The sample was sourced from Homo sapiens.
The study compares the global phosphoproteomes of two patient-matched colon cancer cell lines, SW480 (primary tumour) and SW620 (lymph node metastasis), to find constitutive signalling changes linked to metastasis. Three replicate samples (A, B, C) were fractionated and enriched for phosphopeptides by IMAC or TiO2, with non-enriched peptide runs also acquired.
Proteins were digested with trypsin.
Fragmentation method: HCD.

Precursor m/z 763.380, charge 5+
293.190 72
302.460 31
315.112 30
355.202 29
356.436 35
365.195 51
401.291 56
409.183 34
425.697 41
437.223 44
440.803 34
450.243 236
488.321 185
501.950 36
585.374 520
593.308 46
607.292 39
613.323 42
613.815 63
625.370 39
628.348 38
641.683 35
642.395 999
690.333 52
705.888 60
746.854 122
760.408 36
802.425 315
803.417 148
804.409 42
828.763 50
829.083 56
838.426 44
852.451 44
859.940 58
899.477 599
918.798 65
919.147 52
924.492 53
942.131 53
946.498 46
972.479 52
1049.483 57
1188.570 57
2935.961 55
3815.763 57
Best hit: IHNQNNEQAWKEILKWEALHAAEC(+57.02)PC(+57.02)GPSLIR [probable]
Modified residues: carbamidomethylation on C24 and carbamidomethylation on C26 | Calculated monoisotopic mass: 3811.8675 Da | Matched intensity: 73% | From protein: Holocytochrome c-type synthase (HCCS, P53701) | Taxon: Homo sapiens | Precursor neutral mass: 3811.864 Da
Identified fragments: y3 = 401.291 | y4 = 488.321 | y5 = 585.374 | y5^2 = 293.190 | y6 = 642.395 | y7 = 802.425 | y8 = 899.477 | y8^2 = 450.243 | y10 = 1188.570 | b3 = 365.195 | b5 = 607.292 | b7^2 = 425.697 | b9 = 1049.483 | b12^2 = 746.854 | b14^2 = 859.940 | b23^3 = 918.798 | y6-NH3 = 625.370 | int PC(+57.02)G = 315.112 | int HAAE = 409.183